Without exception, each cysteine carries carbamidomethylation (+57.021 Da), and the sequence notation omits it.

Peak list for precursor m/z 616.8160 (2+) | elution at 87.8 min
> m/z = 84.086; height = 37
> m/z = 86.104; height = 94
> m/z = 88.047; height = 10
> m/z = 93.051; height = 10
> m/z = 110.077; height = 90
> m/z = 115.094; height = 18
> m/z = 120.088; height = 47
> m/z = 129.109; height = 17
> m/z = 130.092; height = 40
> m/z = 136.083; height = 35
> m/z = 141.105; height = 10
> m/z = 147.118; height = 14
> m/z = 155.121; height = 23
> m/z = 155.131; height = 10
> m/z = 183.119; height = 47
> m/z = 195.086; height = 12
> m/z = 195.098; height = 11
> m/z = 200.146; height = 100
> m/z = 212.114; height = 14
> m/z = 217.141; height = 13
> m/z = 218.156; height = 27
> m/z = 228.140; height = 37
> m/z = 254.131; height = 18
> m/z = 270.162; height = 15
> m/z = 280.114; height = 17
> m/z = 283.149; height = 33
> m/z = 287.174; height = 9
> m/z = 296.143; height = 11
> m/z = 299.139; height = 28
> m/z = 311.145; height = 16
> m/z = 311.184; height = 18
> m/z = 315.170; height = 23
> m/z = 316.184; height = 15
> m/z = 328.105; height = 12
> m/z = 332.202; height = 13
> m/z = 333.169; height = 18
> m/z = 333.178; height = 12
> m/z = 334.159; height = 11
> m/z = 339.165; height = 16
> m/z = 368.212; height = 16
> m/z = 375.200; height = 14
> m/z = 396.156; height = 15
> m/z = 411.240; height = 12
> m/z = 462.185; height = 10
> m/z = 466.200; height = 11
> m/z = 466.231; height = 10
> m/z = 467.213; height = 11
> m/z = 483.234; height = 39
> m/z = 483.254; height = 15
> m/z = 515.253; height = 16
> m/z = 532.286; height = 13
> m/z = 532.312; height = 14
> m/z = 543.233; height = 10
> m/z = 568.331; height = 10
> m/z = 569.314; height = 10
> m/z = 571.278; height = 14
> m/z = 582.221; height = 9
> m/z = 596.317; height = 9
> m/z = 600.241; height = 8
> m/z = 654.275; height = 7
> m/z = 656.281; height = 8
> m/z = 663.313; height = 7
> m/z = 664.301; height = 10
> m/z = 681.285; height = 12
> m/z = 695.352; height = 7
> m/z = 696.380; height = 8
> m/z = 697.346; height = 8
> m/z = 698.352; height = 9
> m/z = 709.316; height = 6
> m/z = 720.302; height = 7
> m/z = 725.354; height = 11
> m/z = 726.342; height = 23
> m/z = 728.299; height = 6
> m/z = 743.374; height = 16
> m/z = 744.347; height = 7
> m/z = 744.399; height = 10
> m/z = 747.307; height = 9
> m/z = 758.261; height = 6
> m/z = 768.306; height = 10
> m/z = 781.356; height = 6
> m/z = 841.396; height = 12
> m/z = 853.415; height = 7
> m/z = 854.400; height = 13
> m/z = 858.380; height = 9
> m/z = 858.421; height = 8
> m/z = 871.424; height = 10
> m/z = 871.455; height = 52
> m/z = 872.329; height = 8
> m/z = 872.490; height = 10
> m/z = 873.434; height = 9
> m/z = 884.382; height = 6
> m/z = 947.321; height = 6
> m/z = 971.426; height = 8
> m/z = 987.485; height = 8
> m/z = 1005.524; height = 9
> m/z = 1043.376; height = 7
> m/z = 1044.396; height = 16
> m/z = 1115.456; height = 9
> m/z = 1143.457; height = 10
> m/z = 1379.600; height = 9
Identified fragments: 147.118: y1, 218.156: y2, 332.202: y3, 532.312: y5, 695.352: y6, 858.421: y7, 1005.524: y8, 228.140: b2, 375.200: b3, 130.092: y1-NH3, 315.170: y3-NH3, 841.396: y7-NH3, 987.485: y8-H2O, 200.146: a2
Call: NLFYYSINAK (prob. 0.50) or NLFYYSLNAK (prob. 0.50)
Observed mass: 1231.617 Da

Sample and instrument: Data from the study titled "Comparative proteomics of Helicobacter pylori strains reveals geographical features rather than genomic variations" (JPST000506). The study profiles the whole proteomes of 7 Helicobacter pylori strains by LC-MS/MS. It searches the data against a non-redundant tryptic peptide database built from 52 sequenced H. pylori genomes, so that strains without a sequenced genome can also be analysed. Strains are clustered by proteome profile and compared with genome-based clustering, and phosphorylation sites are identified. Sample conditions: organism: Helicobacter pylori. Enzyme used for proteolysis: trypsin.